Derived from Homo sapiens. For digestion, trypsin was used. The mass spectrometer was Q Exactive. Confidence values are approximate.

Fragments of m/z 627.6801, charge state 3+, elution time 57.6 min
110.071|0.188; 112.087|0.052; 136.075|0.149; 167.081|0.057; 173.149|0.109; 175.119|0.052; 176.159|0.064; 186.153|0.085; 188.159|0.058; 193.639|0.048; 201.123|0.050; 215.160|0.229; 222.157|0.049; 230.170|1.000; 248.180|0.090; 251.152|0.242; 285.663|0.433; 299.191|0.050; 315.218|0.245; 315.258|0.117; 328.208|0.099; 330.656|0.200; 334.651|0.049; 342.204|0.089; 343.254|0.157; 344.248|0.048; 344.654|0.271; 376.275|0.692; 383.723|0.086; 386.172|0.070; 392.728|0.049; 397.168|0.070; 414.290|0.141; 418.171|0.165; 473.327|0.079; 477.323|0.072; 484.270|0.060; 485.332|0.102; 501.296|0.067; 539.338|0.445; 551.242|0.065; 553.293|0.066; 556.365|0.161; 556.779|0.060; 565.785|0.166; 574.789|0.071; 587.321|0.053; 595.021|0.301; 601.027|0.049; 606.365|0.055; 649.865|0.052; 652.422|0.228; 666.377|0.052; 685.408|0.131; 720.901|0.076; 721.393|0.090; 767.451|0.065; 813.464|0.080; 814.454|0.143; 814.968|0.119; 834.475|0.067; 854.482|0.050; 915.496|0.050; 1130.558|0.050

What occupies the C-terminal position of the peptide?
Lysine, symbol K.

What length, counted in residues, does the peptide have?
Number of residues: 13.

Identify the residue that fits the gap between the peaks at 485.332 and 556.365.
The difference is 71.033, which corresponds to alanine (A), residue mass 71.037.

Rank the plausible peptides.
- [+229.1629]-LAAAEETAVS[+79.9663]PRK[+229.1629]	0.95

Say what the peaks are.
y1 376.275 | y3²⁺ 315.218 | b1 343.254 | b2 414.290 | b3 485.332 | b4 556.365 | b5 685.408 | b6 814.454 | b7 915.496 | y10-H3PO4²⁺ 649.865 | y12-H3PO4²⁺ 720.901 | a1 315.258 | precursor-H3PO4³⁺ 595.021 | immonium R-NH3 112.087 | cleaved tag 230.170

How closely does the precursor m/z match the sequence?
Taking 627.6798 as the calculated m/z, the error equals +0.6 ppm.

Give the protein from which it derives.
Protein PAXX (PAXX, Q9BUH6), residues 139 to 151.